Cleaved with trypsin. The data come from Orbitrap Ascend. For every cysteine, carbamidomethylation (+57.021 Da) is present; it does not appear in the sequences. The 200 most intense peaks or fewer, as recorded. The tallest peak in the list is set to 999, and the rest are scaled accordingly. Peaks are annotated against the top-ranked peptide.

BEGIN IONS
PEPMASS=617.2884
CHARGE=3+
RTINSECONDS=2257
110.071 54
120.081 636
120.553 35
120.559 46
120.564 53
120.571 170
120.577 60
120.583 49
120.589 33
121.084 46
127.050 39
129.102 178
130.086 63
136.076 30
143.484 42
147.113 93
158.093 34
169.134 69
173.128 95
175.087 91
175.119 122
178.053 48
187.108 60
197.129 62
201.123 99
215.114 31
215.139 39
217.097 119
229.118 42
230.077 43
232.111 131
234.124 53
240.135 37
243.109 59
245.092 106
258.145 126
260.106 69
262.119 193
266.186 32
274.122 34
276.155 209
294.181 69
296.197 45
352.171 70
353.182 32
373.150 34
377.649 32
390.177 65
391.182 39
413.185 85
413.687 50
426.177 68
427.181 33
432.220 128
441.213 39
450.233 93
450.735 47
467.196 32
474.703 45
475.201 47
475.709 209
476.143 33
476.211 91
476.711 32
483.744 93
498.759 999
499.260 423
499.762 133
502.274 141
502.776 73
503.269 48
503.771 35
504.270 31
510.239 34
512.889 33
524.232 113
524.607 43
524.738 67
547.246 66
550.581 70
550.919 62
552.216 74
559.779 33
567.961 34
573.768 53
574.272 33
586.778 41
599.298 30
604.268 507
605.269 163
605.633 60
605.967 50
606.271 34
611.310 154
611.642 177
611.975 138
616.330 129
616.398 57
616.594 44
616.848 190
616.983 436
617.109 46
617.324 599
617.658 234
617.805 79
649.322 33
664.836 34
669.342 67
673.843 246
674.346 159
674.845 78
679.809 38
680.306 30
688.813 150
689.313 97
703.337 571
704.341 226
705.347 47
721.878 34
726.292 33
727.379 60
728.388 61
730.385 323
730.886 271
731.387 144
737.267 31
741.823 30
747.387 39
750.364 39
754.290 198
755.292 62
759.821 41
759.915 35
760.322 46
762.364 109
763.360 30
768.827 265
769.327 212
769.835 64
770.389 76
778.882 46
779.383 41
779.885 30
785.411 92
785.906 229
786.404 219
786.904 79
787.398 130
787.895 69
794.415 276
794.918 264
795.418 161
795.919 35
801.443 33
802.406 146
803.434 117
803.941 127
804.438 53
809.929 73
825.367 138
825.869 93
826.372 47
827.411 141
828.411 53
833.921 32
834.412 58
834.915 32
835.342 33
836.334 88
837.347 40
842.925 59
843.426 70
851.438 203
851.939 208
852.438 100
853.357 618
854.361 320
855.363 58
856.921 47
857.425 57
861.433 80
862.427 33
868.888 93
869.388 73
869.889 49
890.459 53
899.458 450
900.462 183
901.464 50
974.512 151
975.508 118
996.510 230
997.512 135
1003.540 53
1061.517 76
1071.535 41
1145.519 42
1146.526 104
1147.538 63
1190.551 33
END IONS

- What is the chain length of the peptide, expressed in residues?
  Number of residues: 17.

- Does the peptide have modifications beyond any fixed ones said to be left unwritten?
  None.

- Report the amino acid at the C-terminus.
  R, that is, arginine.

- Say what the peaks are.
  175.119: y1+
669.342: y6+
770.389: y7+
827.411: y8+
1061.517: y10+
1190.551: y11+
688.813: y13++
768.827: y14++
512.889: y14+++
825.367: y15++
550.581: y15+++
868.888: y16++
201.123: b2+
158.093: y1-NH3+
586.778: y11-H2O++
679.809: y13-H2O++
759.821: y14-H2O++
296.197: b3-H2O+
173.128: a2+
110.071: Imm-H
120.081: Imm-F
550.919: y15+++ isotope
680.306: y13-H2O++ isotope
689.313: y13++ isotope
760.322: y14-H2O++ isotope
769.327: y14++ isotope
769.835: y14++ 2nd isotope
825.869: y15++ isotope
826.372: y15++ 2nd isotope
828.411: y8+ isotope
869.388: y16++ isotope
869.889: y16++ 2nd isotope

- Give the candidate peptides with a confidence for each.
  LSICGEESFGTGSNHVR
Chance of being right: 99%
Probably mixed in: FNQLDLDLKNKEDEK [z=3] - y1+ 147.113, b2+ 262.119, y2+ 276.155, b3+ 390.177, y3+ 391.182, y6+ 762.364, y7+ 890.459, y8+ 1003.540